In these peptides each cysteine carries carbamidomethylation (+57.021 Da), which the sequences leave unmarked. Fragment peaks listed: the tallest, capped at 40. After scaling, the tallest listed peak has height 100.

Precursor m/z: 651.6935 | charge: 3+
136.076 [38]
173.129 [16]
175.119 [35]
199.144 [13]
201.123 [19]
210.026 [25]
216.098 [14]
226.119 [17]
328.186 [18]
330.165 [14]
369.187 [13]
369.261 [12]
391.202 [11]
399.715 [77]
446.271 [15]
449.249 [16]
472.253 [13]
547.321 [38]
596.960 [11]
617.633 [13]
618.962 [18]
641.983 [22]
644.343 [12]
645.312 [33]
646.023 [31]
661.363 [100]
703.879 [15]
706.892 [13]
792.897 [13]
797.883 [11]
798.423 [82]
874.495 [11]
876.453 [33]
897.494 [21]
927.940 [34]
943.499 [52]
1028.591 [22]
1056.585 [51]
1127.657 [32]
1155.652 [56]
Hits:
#1 VLRPEAYGGLVHNTLTGR: 99%
Mods: none
Elemental formula: C86H141N27O25
Calculated monoisotopic mass: 1952.0592 Da
Mass error: -0.3 ppm
Bond coverage: 9 of 17
Source protein: Vanadium-dependent bromoperoxidase (vBPO, D8LTP5)
Position in protein: 380-397
Species: Ectocarpus siliculosus
Residues whose order the peaks leave open: V1-R3, P4-A6, Y7-G9, L15-G17
Annotated peaks: 136.076 -> immonium Y; 175.119 -> y(1); 216.098 -> int NT; 369.261 -> b(3); 391.202 -> y(7)-NH3++; 399.715 -> y(7)++; 446.271 -> y(4); 449.249 -> y(8)++; 472.253 -> b(9)++; 547.321 -> y(5); 644.343 -> y(12)++; 646.023 -> precursor-NH3+++; 661.363 -> y(6); 703.879 -> b(13)++; 798.423 -> y(7); 897.494 -> y(8); 943.499 -> b(9); 1028.591 -> a(10); 1056.585 -> b(10); 1127.657 -> a(11); 1155.652 -> b(11)

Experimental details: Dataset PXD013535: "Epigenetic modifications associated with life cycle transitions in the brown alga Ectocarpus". This one is from Ectocarpus siliculosus. Proteolysis: trypsin. Run on Q Exactive HF-X, fragmented with HCD.